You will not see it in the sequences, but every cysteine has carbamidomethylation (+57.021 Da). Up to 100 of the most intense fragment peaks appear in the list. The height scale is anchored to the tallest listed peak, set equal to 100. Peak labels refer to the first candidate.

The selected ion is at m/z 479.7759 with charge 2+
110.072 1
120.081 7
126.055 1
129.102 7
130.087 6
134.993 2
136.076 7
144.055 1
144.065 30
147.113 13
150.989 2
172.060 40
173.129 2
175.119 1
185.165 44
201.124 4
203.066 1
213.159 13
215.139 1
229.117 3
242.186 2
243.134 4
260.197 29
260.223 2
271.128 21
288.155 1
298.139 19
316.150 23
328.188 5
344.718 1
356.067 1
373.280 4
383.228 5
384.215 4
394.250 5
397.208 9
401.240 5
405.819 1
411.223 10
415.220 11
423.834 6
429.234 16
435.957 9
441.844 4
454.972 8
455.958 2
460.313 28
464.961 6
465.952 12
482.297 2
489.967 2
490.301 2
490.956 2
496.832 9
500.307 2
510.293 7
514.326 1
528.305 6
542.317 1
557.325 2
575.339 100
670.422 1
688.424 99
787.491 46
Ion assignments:
| m/z | ion |
|---|---|
| 147.113 | y1 +K |
| 260.197 | y2 +I |
| 373.280 | y3 +I |
| 460.313 | y4 +S |
| 575.339 | y5 +D |
| 688.424 | y6 +I |
| 344.718 | y6++ |
| 787.491 | y7 +V |
| 394.250 | y7++ |
| 172.060 | b1 +[Acetyl]-E |
| 271.128 | b2 +V |
| 384.215 | b3 +I |
| 129.102 | y1-H2O |
| 130.087 | y1-NH3 |
| 242.186 | y2-H2O |
| 557.325 | y5-H2O |
| 144.065 | a1 |
| 243.134 | a2 |
| 173.129 | int(SI-CO) |
| 185.165 | int(VI-CO) |
| 201.124 | int(SI) |
| 203.066 | int(DS) |
| 213.159 | int(VI) |
| 229.117 | int(ID) |
| 298.139 | int(IDS-H2O) |
| 316.150 | int(IDS) |
| 328.188 | int(VID) |
| 415.220 | int(VIDS) |
| 429.234 | int(IDSI) |
Candidates:
- [Acetyl]-EVIDSIIK (99%)
Mods: acetylation on the N-terminus | Molecular formula: C43H75N9O15 | Calculated monoisotopic mass: 957.5383 Da | Precursor mass error: -1.1 ppm | Source protein: Histidine ammonia-lyase (HAL, P42357) | Neutral mass: 957.537 Da

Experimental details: The sample material stems from Homo sapiens. Digestion of the proteins employed trypsin. Tandem mass spectra were obtained by HCD.